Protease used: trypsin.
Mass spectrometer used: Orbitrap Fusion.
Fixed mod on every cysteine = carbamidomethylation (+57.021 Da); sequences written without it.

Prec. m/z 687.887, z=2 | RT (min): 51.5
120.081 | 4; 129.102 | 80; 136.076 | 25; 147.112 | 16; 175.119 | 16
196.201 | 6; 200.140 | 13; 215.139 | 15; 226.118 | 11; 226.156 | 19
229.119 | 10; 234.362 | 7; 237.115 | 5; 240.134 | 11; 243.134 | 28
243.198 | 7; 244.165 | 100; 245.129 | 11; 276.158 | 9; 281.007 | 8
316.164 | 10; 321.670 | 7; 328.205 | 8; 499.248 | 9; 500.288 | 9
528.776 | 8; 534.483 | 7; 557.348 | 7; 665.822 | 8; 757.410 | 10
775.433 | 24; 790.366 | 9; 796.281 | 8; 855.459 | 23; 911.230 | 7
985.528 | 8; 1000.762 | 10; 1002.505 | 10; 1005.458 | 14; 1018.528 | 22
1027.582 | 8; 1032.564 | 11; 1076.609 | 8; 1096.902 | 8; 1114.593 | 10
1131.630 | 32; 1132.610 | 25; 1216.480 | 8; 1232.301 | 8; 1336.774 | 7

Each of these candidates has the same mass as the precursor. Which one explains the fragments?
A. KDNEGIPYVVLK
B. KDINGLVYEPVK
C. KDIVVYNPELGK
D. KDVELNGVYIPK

KDVELNGVYIPK, choice D.

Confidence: 99%
Annotated peaks:
  147.112 y(1)
  244.165 y(2)
  1032.564 y(9)
  1131.630 y(10)
  855.459 b(8)
  1018.528 b(9)
  129.102 y(1)-H2O
  226.156 y(2)-H2O
  226.118 b(2)-H2O
  1114.593 b(10)-NH3
  136.076 imm Y